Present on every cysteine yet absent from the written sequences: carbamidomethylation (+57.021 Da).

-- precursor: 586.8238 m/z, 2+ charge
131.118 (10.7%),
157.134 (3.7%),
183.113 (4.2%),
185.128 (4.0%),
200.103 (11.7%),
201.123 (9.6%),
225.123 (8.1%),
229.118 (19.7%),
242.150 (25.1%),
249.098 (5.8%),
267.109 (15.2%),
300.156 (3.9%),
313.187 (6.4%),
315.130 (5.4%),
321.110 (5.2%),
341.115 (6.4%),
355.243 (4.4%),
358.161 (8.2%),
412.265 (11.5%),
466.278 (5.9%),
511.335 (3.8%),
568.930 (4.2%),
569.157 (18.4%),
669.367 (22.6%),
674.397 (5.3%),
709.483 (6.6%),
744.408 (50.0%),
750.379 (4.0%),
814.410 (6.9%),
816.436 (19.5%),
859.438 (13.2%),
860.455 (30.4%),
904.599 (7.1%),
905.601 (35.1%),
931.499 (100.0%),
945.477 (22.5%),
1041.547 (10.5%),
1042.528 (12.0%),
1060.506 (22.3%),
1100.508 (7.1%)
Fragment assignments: 412.265 y4 | 511.335 y5 | 674.397 y6 | 860.455 y8 | 931.499 y9 | 242.150 b2 | 313.187 b3 | 1041.547 y10-H2O | 1042.528 y10-NH3 | 225.123 b2-NH3
Sequence: LQAGEYVSLGK(+8), probability 0.99
Mods: a heavy SILAC label on K11
Calculated monoisotopic mass: 1171.6328 Da
Mass error: +0.2 ppm
Cleavages seen: 5 of 10
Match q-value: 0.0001

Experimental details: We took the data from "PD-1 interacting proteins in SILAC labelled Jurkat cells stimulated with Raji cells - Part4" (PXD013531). The material is from Homo sapiens. Conditions of this sample: strain: Jurkat T cells with heavy-labelled Raji B cells; material: PD-1-OST affinity-purified complexes from cell lysate; extract: Strep-Tactin affinity purification. Protein cleavage by trypsin. Mass spectrometer used: Orbitrap Fusion Lumos. The software merged each recognised isotope cluster into one peak at charge 1.